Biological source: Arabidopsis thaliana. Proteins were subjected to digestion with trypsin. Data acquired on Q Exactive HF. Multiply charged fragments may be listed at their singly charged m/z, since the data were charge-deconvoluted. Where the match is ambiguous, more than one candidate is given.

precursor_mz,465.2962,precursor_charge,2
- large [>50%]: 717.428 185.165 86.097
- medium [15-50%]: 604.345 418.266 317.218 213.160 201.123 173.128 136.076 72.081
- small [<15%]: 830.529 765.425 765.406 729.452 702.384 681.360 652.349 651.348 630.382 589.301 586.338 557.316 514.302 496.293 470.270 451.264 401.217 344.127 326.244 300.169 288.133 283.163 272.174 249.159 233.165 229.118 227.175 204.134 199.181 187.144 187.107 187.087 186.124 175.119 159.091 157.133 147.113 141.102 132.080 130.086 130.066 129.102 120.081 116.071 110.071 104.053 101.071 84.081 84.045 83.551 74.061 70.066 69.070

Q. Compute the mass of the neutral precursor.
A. 928.578 Da, which is the difference m/z − 1.00728 multiplied by 2.

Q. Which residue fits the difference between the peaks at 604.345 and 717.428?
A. Subtraction gives 113.083, which matches the residue mass of leucine or isoleucine (L/I) (113.084).

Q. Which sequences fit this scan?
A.
1) VIIWTIGK - 99%

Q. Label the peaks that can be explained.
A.
72.081	Imm-V
74.061	Imm-T
84.081	Imm-K-17
86.097	Imm-L/I
129.102	y1-18
130.086	y1-17
147.113	y1
159.091	Imm-W
185.165	a2
186.124	y2-18
187.107	y2-17
199.181	internal-II-28
201.123	y4-17^2
204.134	y2
213.160	b2
227.175	internal-II
272.174	internal-IW-28
288.133	internal-WT
300.169	internal-IW
317.218	y3
326.244	b3
401.217	internal-IWT
418.266	y4
514.302	internal-IIWT
586.338	y5-18
604.345	y5
717.428	y6

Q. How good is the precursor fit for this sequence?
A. Against the calculated m/z of 465.2946, the error is +3.5 ppm.

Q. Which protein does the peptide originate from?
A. Protein transport protein SEC13 homolog A (SEC13A, Q9SRI1), residues 238 to 245.

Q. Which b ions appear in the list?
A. b2 and b3.

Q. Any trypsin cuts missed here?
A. No missed cleavages.